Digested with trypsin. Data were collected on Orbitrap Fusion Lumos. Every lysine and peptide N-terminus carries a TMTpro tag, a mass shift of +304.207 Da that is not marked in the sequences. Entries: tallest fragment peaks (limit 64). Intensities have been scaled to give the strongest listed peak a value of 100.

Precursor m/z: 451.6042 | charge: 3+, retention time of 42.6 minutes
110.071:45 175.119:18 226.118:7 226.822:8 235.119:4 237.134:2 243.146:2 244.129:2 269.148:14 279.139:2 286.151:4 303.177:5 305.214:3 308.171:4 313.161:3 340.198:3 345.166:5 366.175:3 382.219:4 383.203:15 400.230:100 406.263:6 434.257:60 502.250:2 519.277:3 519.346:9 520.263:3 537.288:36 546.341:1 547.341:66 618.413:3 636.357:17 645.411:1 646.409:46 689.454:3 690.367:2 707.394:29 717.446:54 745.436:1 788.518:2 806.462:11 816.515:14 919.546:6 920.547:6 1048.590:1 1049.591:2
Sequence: EIVAVHPQR
Certainty: secure, 99%
Elemental formula: C54[13C]7H102N16[15N]2O16 | Precursor error: +0.8 ppm | Intensity explained: 94% | Bond coverage: 8 of 8 | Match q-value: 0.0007 | Residues whose order the peaks leave open: none
Interpreted peaks:
y3 400.230
b2 547.341
b1 434.257
b4 717.446
b3 646.409
imm. H 110.071
y4 537.288
y6 707.394
y1 175.119
y5 636.357
y3-NH3 383.203
y4²⁺ 269.148
b5 816.515
y7 806.462
a2 519.346
PQ internal 226.118
y8 M+1 920.547
a1 406.263
y8 919.546
y2 303.177
y3-H2O 382.219
AVH internal 308.171
y2-NH3 286.151
HP internal 235.119
y4-NH3 520.263
a4 689.454
tag ion 305.214
y4-H2O 519.277
a3 618.413
a5 788.518
VH internal 237.134
y6-NH3 690.367